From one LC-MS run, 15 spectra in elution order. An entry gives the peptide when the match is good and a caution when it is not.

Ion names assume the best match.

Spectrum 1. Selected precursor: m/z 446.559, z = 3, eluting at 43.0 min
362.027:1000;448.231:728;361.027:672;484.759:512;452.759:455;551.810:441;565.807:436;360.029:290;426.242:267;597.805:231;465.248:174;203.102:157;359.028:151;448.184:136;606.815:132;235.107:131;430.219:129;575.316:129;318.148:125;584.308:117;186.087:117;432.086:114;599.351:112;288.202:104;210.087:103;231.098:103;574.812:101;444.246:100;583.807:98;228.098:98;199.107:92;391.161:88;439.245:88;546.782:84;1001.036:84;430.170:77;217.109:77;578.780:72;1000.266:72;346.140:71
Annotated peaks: nothing assigned
Possible identities: no confident match

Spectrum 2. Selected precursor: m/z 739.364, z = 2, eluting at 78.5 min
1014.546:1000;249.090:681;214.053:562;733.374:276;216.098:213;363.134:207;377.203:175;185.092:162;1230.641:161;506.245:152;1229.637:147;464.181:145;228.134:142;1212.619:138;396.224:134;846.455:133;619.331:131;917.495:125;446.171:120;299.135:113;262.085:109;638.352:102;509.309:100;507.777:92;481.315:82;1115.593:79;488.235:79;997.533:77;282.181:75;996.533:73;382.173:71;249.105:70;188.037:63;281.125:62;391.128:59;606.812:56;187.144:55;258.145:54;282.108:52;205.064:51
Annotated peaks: nothing assigned
Possible identities: unknown

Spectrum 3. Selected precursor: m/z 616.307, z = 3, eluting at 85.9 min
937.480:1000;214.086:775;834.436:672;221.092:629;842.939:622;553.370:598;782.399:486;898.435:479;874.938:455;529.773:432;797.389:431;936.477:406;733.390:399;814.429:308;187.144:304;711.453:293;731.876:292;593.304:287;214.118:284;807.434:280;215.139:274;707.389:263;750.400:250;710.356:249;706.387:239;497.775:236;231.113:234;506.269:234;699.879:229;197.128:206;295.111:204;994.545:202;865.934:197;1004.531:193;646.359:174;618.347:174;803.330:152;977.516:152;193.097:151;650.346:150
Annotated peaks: nothing assigned
Possible identities: no peptide assigned
Some peaks fit a peptide that may have been co-isolated: FM(ox)ETLSPYAR, charge 2, m/z 615.79; its peaks: 295.111 = b2, 506.269 = y4, 593.304 = y5, 706.387 = y6, 807.434 = y7, 936.477 = y8

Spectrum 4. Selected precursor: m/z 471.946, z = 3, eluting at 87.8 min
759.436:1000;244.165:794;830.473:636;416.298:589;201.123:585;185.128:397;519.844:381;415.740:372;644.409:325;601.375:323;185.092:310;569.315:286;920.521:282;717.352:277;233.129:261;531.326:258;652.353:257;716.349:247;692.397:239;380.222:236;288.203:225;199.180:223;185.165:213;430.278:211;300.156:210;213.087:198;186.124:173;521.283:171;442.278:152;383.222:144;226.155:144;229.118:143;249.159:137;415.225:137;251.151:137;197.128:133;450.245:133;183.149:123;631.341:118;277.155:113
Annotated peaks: nothing assigned
Possible identities: not identified

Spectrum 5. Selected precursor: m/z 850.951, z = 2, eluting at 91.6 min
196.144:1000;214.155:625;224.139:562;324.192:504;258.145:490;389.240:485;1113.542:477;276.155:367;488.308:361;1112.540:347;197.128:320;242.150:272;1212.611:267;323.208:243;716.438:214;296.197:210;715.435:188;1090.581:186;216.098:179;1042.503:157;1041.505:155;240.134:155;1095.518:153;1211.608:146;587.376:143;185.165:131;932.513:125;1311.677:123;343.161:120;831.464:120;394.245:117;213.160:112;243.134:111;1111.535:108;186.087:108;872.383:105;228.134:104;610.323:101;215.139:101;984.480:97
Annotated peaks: nothing assigned
Possible identities: no confident match

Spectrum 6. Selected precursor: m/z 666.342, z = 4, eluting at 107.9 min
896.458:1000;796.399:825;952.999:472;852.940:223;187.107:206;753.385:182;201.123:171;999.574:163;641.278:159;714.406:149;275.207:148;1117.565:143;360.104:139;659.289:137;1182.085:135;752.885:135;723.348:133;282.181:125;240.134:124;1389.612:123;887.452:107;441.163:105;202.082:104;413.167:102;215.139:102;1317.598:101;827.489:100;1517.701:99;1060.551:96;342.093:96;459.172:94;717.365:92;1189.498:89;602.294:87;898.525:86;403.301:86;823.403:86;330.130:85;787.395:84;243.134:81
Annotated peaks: nothing assigned
Possible identities: unassigned

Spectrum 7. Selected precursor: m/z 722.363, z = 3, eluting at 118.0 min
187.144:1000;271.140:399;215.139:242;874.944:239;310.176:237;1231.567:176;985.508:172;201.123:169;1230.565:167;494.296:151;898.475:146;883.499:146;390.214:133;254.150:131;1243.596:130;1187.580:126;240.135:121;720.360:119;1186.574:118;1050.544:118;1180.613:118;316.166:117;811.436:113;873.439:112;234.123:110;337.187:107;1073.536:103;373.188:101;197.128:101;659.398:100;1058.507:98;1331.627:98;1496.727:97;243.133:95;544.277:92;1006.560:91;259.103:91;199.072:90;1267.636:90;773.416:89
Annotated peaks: nothing assigned
Possible identities: unknown
Some peaks fit a peptide that may have been co-isolated: LSGGGSSSGLM(ox)SFLK, charge 2, m/z 722.36; its peaks: 201.123 = b2, 494.296 = y4, 811.436 = y7, 898.475 = y8, 985.508 = y9, 1186.574 = y12, 1243.596 = y13

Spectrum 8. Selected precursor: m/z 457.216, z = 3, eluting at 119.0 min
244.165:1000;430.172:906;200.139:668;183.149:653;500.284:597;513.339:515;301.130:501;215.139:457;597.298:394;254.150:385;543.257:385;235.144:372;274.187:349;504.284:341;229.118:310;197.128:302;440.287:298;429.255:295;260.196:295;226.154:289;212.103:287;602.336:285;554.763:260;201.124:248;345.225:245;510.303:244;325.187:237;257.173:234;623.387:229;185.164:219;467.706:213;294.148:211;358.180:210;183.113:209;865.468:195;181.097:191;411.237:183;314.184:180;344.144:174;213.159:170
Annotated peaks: nothing assigned
Possible identities: unidentified

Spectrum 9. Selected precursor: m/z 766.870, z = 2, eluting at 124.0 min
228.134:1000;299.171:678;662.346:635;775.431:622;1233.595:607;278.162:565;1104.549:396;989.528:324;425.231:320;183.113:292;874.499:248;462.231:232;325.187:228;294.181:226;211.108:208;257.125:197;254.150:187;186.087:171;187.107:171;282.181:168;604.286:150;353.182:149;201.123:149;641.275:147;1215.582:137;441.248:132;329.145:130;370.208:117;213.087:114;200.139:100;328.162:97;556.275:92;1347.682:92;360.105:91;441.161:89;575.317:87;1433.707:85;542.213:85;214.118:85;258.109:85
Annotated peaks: nothing assigned
Possible identities: unknown
Some peaks fit a peptide that may have been co-isolated: VSIEDDVISISAER, charge 2, m/z 766.89; its peaks: 187.107 = b2, 462.231 = y4, 575.317 = y5, 662.346 = y6, 775.431 = y7, 874.499 = y8, 989.528 = y9, 1104.549 = y10, 1233.595 = y11, 1433.707 = y13

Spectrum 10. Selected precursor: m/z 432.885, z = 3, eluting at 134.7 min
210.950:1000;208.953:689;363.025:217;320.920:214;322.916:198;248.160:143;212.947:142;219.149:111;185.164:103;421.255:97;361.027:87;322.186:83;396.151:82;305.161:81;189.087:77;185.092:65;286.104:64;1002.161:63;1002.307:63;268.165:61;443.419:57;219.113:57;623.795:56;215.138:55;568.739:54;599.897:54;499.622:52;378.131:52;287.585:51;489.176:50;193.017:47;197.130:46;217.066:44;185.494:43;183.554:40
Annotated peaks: nothing assigned
Possible identities: unidentified

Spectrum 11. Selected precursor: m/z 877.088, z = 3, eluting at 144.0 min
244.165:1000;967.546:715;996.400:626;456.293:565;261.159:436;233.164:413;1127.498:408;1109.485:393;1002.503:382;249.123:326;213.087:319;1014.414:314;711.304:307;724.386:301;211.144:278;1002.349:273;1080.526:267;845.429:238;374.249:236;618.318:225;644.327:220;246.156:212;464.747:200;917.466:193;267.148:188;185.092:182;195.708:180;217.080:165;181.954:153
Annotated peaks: nothing assigned
Possible identities: not identified

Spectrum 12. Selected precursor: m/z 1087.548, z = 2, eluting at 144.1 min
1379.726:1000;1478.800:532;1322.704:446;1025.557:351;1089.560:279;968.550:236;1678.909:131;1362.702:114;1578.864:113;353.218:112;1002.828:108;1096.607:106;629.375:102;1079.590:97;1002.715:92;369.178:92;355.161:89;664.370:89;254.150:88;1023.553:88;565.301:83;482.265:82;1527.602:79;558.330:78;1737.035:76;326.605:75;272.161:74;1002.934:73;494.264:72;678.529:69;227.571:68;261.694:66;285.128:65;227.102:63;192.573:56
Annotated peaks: nothing assigned
Possible identities: no confident match

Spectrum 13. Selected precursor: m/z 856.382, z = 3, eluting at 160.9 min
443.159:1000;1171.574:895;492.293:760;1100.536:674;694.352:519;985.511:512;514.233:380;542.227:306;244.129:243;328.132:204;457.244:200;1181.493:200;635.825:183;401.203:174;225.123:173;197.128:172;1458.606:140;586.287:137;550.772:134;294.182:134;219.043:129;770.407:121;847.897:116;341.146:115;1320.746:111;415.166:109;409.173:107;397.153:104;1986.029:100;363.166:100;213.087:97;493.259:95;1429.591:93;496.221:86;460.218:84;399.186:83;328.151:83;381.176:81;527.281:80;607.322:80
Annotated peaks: nothing assigned
Possible identities: no reliable match

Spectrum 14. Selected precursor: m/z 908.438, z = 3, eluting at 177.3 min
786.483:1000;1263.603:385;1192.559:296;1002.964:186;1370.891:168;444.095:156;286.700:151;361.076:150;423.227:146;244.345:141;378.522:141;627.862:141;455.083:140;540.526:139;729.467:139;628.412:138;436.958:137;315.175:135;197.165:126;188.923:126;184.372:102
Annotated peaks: nothing assigned
Possible identities: unknown

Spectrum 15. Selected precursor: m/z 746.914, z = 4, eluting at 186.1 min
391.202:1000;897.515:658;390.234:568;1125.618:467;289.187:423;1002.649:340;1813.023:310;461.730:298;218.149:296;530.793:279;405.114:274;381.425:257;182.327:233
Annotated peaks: 391.202 = y3, 897.515 = b8, 1125.618 = b10
Possible identities:
- LIDRNTLALDLTEDVRETLLLSVPM(ox)K (60%)

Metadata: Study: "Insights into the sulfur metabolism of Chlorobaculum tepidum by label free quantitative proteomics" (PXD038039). Derived from Chlorobaculum tepidum TLS. The sample: material: whole cell lysate; time: 40 hours post incubation. The sample was digested using trypsin. Peptides were fragmented with HCD.